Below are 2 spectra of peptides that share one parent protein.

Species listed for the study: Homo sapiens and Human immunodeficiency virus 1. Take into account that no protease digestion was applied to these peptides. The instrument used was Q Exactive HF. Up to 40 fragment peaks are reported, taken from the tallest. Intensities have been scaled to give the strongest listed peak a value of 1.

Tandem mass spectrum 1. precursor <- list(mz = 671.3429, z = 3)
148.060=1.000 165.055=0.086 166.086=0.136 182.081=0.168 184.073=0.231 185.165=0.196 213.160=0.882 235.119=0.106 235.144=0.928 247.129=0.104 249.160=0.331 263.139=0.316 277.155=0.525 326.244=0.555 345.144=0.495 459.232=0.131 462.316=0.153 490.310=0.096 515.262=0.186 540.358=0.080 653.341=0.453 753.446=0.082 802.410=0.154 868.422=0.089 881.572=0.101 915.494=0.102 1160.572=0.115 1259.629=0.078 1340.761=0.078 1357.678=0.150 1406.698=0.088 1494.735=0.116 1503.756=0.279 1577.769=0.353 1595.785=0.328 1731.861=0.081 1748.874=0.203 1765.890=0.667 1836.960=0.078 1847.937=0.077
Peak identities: {"148.060": "y1", "235.144": "a2", "247.129": "y2", "263.139": "b2", "802.410": "y7", "868.422": "b7", "915.494": "y8", "1259.629": "y11", "1357.678": "b11", "1406.698": "y12", "1494.735": "b12", "1577.769": "b13-H2O", "1595.785": "b13", "1731.861": "y15-H2O", "1748.874": "b15-NH3", "1765.890": "b15", "1847.937": "b16-NH3"}
Shortlist:
1. YVTNKFDTQLFHTIGVE - 99%

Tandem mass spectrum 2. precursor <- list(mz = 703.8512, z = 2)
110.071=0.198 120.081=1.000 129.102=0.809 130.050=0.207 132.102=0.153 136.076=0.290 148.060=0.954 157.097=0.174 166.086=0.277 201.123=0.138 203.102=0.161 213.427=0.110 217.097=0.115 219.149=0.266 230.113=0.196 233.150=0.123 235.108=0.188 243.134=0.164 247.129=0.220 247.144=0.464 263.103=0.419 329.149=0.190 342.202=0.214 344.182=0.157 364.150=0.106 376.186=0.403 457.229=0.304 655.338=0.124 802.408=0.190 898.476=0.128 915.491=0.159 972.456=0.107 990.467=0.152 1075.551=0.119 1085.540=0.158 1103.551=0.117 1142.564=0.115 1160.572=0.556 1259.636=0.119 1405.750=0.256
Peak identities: {"110.071": "imm(H)", "120.081": "imm(F)", "129.102": "GV-CO internal", "130.050": "y1-H2O", "148.060": "y1", "157.097": "GV internal", "230.113": "TQ internal", "235.108": "a2", "247.129": "y2", "263.103": "b2", "364.150": "b3", "655.338": "y6", "802.408": "y7", "915.491": "y8", "972.456": "b8-H2O", "990.467": "b8", "1075.551": "a9", "1085.540": "b9-H2O", "1103.551": "b9", "1142.564": "b10-H2O", "1160.572": "b10", "1259.636": "b11"}
Shortlist:
1. FDTQLFHTIGVE - 99%

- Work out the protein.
  Ras-related protein Rab-9A (RAB9A, P51151, Homo sapiens).

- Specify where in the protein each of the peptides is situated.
  YVTNKFDTQLFHTIGVE (27-43), FDTQLFHTIGVE (32-43).

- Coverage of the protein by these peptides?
  8% of the protein: 17 of 201 residues.